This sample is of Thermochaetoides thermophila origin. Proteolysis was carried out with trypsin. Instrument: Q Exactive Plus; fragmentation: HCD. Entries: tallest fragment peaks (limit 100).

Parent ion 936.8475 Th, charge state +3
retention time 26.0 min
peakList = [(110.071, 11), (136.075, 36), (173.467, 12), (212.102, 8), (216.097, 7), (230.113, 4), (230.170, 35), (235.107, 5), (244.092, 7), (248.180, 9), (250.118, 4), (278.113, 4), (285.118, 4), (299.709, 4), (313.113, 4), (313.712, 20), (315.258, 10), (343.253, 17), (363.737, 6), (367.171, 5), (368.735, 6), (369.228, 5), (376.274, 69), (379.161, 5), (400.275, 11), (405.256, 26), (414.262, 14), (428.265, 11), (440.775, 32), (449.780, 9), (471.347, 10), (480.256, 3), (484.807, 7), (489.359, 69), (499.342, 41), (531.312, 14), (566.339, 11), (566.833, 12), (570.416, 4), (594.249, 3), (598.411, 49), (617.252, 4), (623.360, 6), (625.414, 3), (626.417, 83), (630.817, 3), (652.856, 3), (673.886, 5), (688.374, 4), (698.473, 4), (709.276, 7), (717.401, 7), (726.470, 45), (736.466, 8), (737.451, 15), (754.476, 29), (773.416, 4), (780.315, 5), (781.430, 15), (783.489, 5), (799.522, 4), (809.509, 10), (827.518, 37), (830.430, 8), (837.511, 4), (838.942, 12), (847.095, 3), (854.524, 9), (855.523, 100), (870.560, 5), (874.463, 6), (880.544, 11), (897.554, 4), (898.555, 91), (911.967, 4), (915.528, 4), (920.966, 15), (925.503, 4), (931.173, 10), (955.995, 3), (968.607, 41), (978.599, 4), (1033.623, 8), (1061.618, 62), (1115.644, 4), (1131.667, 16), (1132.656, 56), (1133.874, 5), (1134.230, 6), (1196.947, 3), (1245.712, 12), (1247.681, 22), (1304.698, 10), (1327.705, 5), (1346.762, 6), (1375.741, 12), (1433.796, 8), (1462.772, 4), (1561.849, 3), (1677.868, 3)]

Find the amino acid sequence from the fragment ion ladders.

Precursor: m/z 936.8475; charge: 3+; neutral mass: 2807.521 Da.

Here is the y series, read from the C-terminus and starting from water plus a proton (19.018):
y1 376.274: +357.256 = K(+229.16)
y2 489.359: +113.085 = L/I
y3 626.417: +137.058 = H
y4 754.476: +128.059 = Q
y5 855.523: +101.047 = T
y6 968.607: +113.084 = L/I
y7 1131.667: +163.060 = Y
y8 1245.712: +114.045 = N
y9 1346.762: +101.050 = T
y10 1433.796: +87.034 = S
y? 1561.849: +128.053 = a gap that may be Q, or A + G (this step gives no order)
Subtracting the last y ion from MH+: 1246.68 = an open gap

b series | from N-terminus | start H+ (1.007):
b1 343.253: +342.246 = L/I with the terminal +229.16
b2 400.275: +57.022 = G
b3 499.342: +99.067 = V
b4 598.411: +99.069 = V
b5 726.470: +128.059 = Q
b6 827.518: +101.048 = T
b7 898.555: +71.037 = A
b8 1061.618: +163.063 = Y
b9 1132.656: +71.038 = A
b10 1247.681: +115.025 = tentatively D
b11 1304.698: +57.017 = G
b12 1375.741: +71.043 = A
b13 1462.772: +87.031 = S
b15 1677.868: +215.096 = a gap that may be N + T, or Q + S (this step gives no order)

So far the sequence reads (tmt)-LGVVQTAYA[115.025]GASTNYLTQHLK(tmt), with masses in place of the unread parts. Read L as L or I.

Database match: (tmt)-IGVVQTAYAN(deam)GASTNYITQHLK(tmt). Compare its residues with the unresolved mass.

Gap 115.025 -> N(deam) (115.027)
The peptide's calculated mass is 2807.522 Da.

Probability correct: 0.99
Annotated peaks: 376.27 = y1, 489.36 = y2, 626.42 = y3, 313.71 = y3^2, 754.48 = y4, 855.52 = y5, 428.27 = y5^2, 968.61 = y6, 484.81 = y6^2, 1131.67 = y7, 566.34 = y7^2, 1245.71 = y8, 623.36 = y8^2, 1346.76 = y9, 673.89 = y9^2, 1433.80 = y10, 717.40 = y10^2, 1561.85 = y12, 781.43 = y12^2, 838.94 = y13^2, 874.46 = y14^2, 956.00 = y15^2, 343.25 = b1, 400.28 = b2, 499.34 = b3, 598.41 = b4, 726.47 = b5, 827.52 = b6, 898.56 = b7, 1061.62 = b8, 1132.66 = b9, 1247.68 = b10, 1304.70 = b11, 1375.74 = b12, 1462.77 = b13, 1677.87 = b15, 736.47 = y4-H2O, 737.45 = y4-NH3, 369.23 = y4-NH3^2, 837.51 = y5-H2O, 830.43 = y13-NH3^2, 809.51 = b6-H2O, 880.54 = b7-H2O, 315.26 = a1, 471.35 = a3, 570.42 = a4, 698.47 = a5, 799.52 = a6, 870.56 = a7, 1033.62 = a8, 931.17 = prec-NH3^3, 212.10 = int QT-H2O, 216.10 = int TN, 230.11 = int QT, 235.11 = int AY, 244.09 = int AN(deam)G, 250.12 = int NY-CO, 278.11 = int NY, 367.17 = int TQH, 379.16 = int TNY, 480.26 = int ITQH, 110.07 = immonium H, 136.08 = immonium Y, 230.17 = intact tag